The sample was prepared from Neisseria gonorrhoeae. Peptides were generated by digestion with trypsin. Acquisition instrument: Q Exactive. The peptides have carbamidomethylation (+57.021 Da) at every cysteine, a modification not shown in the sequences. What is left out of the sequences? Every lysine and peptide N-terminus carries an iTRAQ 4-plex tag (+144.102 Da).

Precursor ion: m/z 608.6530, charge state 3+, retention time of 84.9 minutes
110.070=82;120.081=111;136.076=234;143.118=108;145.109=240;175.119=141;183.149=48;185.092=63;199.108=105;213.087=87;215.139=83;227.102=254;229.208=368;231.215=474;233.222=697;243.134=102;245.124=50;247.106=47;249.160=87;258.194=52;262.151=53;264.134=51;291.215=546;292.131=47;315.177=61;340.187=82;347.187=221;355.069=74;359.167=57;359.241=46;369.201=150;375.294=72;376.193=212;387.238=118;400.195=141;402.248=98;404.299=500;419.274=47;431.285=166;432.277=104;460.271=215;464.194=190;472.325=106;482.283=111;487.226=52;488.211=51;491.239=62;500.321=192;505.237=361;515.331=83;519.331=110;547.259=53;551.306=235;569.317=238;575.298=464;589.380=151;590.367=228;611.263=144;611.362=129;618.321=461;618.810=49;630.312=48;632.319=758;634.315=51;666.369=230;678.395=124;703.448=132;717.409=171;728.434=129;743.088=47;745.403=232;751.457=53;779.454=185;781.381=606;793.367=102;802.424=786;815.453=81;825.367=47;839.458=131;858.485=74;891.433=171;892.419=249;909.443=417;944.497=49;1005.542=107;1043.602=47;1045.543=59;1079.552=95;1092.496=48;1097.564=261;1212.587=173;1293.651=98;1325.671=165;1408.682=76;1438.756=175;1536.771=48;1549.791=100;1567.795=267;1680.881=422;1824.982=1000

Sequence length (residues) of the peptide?
The peptide has 15 residues.

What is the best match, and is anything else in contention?
1) AMLDGLGIQYIENSR (confidence 99%)

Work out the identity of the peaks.
175.119 [y1] | 262.151 [y2] | 376.193 [y3] | 505.237 [y4] | 618.321 [y5] | 781.381 [y6] | 909.443 [y7] | 1079.552 [y9] | 347.187 [b2] | 460.271 [b3] | 575.298 [b4] | 632.319 [b5] | 745.403 [b6] | 802.424 [b7] | 245.124 [y2-NH3] | 359.167 [y3-NH3] | 487.226 [y4-H2O] | 488.211 [y4-NH3] | 891.433 [y7-H2O] | 892.419 [y7-NH3] | 432.277 [a3] | 717.409 [a6] | 136.076 [imm. Y] | 145.109 [tag ion]
Probable co-eluting peptide: SHISPIPEILADIK, charge 3, m/z 607.70; its peaks: 291.215 [y1] | 369.201 [b2] | 404.299 [y2] | 482.283 [b3] | 569.317 [b4] | 590.367 [y4] | 666.369 [b5] | 703.448 [y5] | 779.454 [b6] | 1005.542 [b8]